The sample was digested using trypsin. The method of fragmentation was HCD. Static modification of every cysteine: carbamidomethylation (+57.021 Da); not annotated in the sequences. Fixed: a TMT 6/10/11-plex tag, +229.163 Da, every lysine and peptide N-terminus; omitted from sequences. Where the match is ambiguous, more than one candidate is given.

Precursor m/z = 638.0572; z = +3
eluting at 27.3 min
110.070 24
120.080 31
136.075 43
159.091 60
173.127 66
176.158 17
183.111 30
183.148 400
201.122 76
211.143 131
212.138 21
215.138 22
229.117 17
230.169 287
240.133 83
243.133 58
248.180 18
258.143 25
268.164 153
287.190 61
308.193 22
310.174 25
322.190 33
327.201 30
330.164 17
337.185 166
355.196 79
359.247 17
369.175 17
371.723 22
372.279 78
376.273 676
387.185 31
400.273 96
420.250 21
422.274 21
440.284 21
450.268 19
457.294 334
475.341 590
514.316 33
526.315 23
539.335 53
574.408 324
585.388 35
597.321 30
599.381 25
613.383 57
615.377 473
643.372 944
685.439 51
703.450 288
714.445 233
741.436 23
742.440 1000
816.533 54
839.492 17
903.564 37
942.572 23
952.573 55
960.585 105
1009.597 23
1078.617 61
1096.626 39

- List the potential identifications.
  GIGWVPIGSLEVVK
Confidence in the match: confident

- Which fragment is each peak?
  y1 +K 376.273 | y2 +V 475.341 | y3 +V 574.408 | y4 +E 703.450 | y5 +L 816.533 | y6 +S 903.564 | y7 +G 960.585 | b1 +G 287.190 | b2 +I 400.273 | b3 +G 457.294 | b4 +W 643.372 | b5 +V 742.440 | b6 +P 839.492 | b7 +I 952.573 | b8 +G 1009.597 | b9 +S 1096.626 | y1-NH3 359.247 | y4-H2O 685.439 | y7-H2O 942.572 | b9-H2O 1078.617 | a2 372.279 | a4 615.377 | a5 714.445 | SL-CO internal 173.127 | SL-H2O internal 183.111 | PI-CO internal 183.148 | SL internal 201.122 | PI internal 211.143 | LE-CO internal 215.138 | EV internal 229.117 | IGS-H2O internal 240.133 | LE internal 243.133 | IGS internal 258.143 | PIG internal 268.164 | SLE internal 330.164 | PIGS internal 355.196 | GSLE internal 387.185 | PIGSLE internal 597.321 | imm(W) 159.091 | intact tag 230.169

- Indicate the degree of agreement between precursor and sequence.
  That is an error of -5.3 ppm, since the calculated m/z is 638.0606.

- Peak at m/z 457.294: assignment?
  You are looking at b3 at m/z 457.294, which corresponds to the first 3 residues (GIG), charge 1+.